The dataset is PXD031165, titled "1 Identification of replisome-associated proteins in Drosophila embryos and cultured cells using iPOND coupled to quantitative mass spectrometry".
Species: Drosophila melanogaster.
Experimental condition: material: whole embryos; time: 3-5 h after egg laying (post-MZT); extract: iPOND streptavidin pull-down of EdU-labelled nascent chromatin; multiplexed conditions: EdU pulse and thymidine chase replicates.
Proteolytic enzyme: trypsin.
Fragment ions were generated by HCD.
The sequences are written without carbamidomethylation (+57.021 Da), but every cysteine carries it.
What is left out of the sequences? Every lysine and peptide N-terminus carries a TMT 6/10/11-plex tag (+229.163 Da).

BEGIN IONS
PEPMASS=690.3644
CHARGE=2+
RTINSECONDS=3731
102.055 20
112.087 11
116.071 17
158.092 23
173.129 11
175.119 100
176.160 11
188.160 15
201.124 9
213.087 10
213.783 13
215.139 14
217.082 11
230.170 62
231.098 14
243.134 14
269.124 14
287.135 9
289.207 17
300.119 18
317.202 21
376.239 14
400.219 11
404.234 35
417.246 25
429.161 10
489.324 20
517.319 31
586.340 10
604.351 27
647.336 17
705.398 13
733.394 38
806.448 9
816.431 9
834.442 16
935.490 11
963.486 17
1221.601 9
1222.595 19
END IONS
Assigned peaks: y1 175.119, intact tag 230.170, b5 733.394, b2 404.234, b3 517.319, b4 604.351, y3 417.246, y1-17 158.092, b1 317.202, a3 489.324, E immonium 102.055, a1 289.207, b7 963.486, y5 647.336, b6 834.442, int(EL) 243.134, int(ET) 231.098, a2 376.239, int(EL-28) 215.139, a5 705.398, int(SI-28) 173.129, a7 935.490, R-17 immonium 112.087, int(SE) 217.082, y3-17 400.219, int(ET-18) 213.087, b4-18 586.340, y2-17 287.135, int(SI) 201.124, b6-18 816.431, a6 806.448
Assignment: SSISETELER - 0.99
Calculated monoisotopic mass: 1378.7143 Da
Precursor error: -0.0 ppm
Explained intensity: 84%
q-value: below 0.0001
Residues whose order the peaks leave open: L8-E9